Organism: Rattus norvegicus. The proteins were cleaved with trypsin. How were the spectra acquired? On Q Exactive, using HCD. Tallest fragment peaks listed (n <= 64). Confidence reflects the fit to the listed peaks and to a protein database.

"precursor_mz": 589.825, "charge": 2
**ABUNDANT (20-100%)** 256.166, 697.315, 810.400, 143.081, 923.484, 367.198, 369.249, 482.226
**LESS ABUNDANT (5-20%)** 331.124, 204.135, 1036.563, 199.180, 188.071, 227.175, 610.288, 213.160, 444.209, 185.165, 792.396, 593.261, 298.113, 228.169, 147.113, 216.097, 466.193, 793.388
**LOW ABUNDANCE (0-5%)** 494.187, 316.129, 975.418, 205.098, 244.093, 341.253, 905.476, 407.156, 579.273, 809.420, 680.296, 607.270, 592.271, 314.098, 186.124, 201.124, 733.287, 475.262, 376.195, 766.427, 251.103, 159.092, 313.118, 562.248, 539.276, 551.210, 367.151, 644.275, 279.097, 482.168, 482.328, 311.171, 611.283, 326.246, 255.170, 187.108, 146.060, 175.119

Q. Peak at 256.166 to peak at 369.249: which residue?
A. They sit 113.083 apart, and that matches leucine or isoleucine (L/I) (residue mass 113.084).

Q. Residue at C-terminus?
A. K = lysine.

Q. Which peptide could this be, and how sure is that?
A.
  (carb)-VLLLSQDYGK: 85%

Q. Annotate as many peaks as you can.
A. 147.11 y(1) +K, 204.14 y(2) +G, 367.20 y(3) +Y, 482.23 y(4) +D, 610.29 y(5) +Q, 697.32 y(6) +S, 810.40 y(7) +L, 923.48 y(8) +L, 1036.56 y(9) +L, 143.08 b(1) +(carb)-V, 256.17 b(2) +L, 369.25 b(3) +L, 186.12 y(2)-H2O, 187.11 y(2)-NH3, 592.27 y(5)-H2O, 593.26 y(5)-NH3, 792.40 y(7)-H2O, 905.48 y(8)-H2O, 228.17 a(2), 341.25 a(3), 199.18 int. LL-CO, 201.12 int. LS, 216.10 int. SQ, 227.18 int. LL, 244.09 int. QD, 251.10 int. DY-CO, 279.10 int. DY, 331.12 int. SQD, 407.16 int. QDY, 444.21 int. LSQD, 494.19 int. SQDY

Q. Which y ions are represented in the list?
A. y1, y2, y3, y4, y5, y6, y7, y8 and y9.

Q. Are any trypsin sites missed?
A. There are none.

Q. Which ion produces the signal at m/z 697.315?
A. You are looking at y(6) at m/z 697.315, which corresponds to the last 6 residues (SQDYGK), charge 1+.

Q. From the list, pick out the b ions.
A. b1, b2 and b3.